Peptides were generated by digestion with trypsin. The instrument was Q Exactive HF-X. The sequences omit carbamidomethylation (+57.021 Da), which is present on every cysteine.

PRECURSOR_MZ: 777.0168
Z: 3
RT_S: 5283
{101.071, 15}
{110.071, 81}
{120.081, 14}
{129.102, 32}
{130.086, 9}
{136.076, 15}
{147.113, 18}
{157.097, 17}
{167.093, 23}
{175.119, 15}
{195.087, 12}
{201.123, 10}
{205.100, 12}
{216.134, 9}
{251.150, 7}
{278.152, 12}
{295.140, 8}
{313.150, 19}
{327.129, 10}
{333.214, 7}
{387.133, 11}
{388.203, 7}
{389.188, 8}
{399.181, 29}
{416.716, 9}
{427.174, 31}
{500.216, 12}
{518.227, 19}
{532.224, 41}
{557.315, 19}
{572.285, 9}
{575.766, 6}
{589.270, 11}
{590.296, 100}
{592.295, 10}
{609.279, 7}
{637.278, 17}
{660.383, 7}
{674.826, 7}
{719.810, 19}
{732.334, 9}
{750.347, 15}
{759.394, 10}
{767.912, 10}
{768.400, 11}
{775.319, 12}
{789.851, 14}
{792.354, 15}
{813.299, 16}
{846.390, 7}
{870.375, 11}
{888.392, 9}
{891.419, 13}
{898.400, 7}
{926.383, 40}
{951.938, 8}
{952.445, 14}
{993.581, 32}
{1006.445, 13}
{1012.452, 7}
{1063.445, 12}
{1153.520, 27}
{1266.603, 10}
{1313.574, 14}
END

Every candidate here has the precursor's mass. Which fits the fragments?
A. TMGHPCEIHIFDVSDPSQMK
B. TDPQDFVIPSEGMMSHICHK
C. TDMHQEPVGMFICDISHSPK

A

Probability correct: 0.99
Peak annotations: 101.07 is imm Q; 110.07 is imm H; 120.08 is imm F; 129.10 is y(1)-H2O; 130.09 is y(1)-NH3; 147.11 is y(1); 167.09 is internal GH-CO; 195.09 is internal GH; 205.10 is a(2); 251.15 is internal IH; 278.15 is y(2); 295.14 is internal PSQ-H2O; 313.15 is internal PSQ; 387.13 is internal PCE; 388.20 is y(3)-H2O; 389.19 is y(3)-NH3; 399.18 is a(4); 427.17 is b(4); 500.22 is internal PCEI; 532.22 is b(9)^2; 572.29 is y(5)-H2O; 590.30 is y(5); 637.28 is internal PCEIH; 719.81 is b(12)^2; 775.32 is y(7)-NH3; 792.35 is y(7); 813.30 is b(7); 870.38 is b(15)^2; 891.42 is y(8); 926.38 is b(8); 951.94 is y(16)^2; 952.45 is y(16)^2 13C; 1006.45 is y(9); 1063.45 is b(9); 1153.52 is y(10); 1266.60 is y(11)